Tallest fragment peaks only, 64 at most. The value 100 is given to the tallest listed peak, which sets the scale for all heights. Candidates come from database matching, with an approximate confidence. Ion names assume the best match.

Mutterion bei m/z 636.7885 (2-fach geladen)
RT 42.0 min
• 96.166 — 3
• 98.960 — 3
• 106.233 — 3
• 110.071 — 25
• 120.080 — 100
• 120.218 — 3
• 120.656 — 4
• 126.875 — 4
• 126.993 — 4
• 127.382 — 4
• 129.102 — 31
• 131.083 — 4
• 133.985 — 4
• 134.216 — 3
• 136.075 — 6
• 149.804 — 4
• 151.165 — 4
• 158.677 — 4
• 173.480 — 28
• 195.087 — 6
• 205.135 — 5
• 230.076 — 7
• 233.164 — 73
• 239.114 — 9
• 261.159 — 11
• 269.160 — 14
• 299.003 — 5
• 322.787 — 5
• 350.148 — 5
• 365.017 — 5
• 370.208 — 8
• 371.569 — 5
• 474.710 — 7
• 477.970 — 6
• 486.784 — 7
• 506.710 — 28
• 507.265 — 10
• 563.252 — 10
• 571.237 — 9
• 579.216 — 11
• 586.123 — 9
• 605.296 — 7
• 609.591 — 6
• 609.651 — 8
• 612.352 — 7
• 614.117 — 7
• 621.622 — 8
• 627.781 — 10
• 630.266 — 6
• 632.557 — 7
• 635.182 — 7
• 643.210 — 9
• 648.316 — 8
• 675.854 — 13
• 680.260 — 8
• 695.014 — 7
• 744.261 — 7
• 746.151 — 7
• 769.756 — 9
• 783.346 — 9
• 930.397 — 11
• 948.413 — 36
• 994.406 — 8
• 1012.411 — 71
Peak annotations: [(269.160, "y2"), (370.208, "y3"), (507.265, "y4"), (783.346, "y6"), (1012.411, "y9"), (506.710, "y9^2"), (563.252, "y10^2"), (261.159, "b2"), (571.237, "b10^2"), (948.413, "y9-CH4SO"), (994.406, "y9-H2O"), (474.710, "y9-CH4SO^2"), (233.164, "a2"), (627.781, "p-H2O^2"), (230.076, "internal GGD"), (239.114, "internal HT"), (110.071, "Imm-H"), (120.080, "Imm-F")]
Leading candidate: FLGGDM(+15.99)EHTHL (99%)
Modifications: oxidation on M6
Calculated mass: 1271.5605 Da
Precursor error: +1.6 ppm
Share of listed intensity explained: 57%
Bond coverage: 7 of 10
From protein: Protein Red (IK, Q13123)
Location: 152-162
Taxon: Homo sapiens
Neutral mass: 1271.562 Da

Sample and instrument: Taxonomy: Homo sapiens. Recorded for this sample: run type: fraction series; strain: SK-N-MC expressing HLA-A*02:01; material: cells; health: Ewing sarcoma; treatment: interferon gamma; dose: 100 IU/mL; time: 24 h; extract: HLA class I peptides (bb7.2 immunoprecipitation); fraction: 10. Note that the peptides were measured with no protease digestion. Instrument: Orbitrap Fusion (fragmentation by HCD).